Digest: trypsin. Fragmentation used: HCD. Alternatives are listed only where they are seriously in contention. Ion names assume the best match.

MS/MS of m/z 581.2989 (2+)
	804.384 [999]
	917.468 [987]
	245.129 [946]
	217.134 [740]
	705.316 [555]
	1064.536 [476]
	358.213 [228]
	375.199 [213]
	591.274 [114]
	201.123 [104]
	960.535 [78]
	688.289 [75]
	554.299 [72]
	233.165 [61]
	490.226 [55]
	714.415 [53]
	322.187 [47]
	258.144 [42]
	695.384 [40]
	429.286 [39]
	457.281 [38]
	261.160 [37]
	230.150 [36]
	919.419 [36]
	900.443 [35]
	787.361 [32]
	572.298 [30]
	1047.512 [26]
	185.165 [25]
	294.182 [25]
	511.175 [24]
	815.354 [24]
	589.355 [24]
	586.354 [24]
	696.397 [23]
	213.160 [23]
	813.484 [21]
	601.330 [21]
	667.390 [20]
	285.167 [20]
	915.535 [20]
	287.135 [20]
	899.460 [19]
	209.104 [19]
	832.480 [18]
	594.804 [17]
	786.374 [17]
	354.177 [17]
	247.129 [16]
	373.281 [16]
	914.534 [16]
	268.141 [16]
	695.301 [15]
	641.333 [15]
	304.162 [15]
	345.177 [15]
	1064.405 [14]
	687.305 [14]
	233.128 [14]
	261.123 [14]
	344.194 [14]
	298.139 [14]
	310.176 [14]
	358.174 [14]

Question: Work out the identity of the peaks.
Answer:
y2	304.162
y3	375.199
y4	490.226
y5	591.274
y6	705.316
y7	804.384
y8	917.468
y9	1064.536
b2	245.129
b3	358.213
b4	457.281
y2-NH3	287.135
y3-NH3	358.174
y6-H2O	687.305
y6-NH3	688.289
y7-H2O	786.374
y7-NH3	787.361
y8-H2O	899.460
y8-NH3	900.443
y9-NH3	1047.512
b5-NH3	554.299
a2	217.134
a4	429.286
parent-H2O^2+	572.298
IV-CO internal	185.165
IV internal	213.160
FI-CO internal	233.165
FI internal	261.160

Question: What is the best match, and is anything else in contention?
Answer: PFIVNTDAER (firm)

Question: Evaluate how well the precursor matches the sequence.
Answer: Referenced to the computed m/z of 581.2986, the error is +0.6 ppm.

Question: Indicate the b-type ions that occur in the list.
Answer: b2, b3 and b4.

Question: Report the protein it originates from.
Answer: Probable glycine dehydrogenase (decarboxylating) subunit 1 (gcvPA, Q8KC05), residues 2 to 11.